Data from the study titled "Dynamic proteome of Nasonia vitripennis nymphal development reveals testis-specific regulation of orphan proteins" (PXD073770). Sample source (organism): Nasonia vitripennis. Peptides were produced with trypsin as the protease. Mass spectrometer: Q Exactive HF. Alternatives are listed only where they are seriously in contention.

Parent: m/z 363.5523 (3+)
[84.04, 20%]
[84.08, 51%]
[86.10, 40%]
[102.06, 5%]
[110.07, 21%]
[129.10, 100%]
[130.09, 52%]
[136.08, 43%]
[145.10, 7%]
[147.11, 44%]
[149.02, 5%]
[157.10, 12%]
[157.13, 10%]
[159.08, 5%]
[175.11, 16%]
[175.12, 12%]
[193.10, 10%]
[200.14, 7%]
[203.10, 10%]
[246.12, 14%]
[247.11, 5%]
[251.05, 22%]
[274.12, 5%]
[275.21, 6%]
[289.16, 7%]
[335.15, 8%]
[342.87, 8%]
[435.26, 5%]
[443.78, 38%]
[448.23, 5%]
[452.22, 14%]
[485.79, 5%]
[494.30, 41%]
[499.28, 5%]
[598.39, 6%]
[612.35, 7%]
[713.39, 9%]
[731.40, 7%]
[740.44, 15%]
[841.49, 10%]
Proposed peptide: TTLRDNLKK - 0.99
Mods: none; Calculated monoisotopic mass: 1087.6350 Da; Precursor mass error: +0.1 ppm; Backbone bonds with an ion: 4 of 8; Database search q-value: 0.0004; Observed mass: 1087.635 Da
Peak annotations:
- y1, 147.11
- y2, 275.21
- y7^2, 443.78
- y8^2, 494.30
- b2, 203.10
- y1-H2O, 129.10
- y1-NH3, 130.09
- y7-NH3^2, 435.26
- y8-NH3^2, 485.79
- a2, 175.11
- immonium K-NH3, 84.08
- immonium L/I, 86.10